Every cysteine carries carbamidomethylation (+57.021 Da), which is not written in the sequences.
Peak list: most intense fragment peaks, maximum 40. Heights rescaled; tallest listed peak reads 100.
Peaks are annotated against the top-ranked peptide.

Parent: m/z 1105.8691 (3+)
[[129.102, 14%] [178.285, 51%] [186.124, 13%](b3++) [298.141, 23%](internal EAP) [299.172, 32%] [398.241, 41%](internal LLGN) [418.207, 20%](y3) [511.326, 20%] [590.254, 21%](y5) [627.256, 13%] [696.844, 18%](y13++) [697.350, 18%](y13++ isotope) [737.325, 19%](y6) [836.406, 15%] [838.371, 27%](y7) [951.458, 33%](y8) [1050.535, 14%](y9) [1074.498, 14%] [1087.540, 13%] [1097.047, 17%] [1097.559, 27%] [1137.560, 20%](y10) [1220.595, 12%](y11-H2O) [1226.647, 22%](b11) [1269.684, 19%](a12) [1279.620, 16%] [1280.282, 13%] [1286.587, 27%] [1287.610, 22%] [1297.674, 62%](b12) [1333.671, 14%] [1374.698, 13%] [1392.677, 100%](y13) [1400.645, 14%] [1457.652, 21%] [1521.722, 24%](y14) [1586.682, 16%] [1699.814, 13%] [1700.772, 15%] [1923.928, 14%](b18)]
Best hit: LRTALLGNEEEAPEAAEEPGTSVLTFGDENR
Posterior probability: 90%
Monoisotopic mass: 3314.5903 Da | Backbone bonds with an ion: 12 of 30 | Neutral mass: 3314.585 Da

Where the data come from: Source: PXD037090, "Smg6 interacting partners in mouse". Organism of origin: Mus musculus. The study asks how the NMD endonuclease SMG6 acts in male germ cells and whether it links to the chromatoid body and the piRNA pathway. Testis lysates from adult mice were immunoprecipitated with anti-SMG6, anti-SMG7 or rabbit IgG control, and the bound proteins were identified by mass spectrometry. Conditions of this sample: material: chromatoid body from testis; genotype: control (Smg6 floxed, Ngn3-Cre negative); extract: DDX4 immunoprecipitation (chromatoid body isolation). Protease: trypsin. Setup: LTQ Orbitrap Elite, HCD.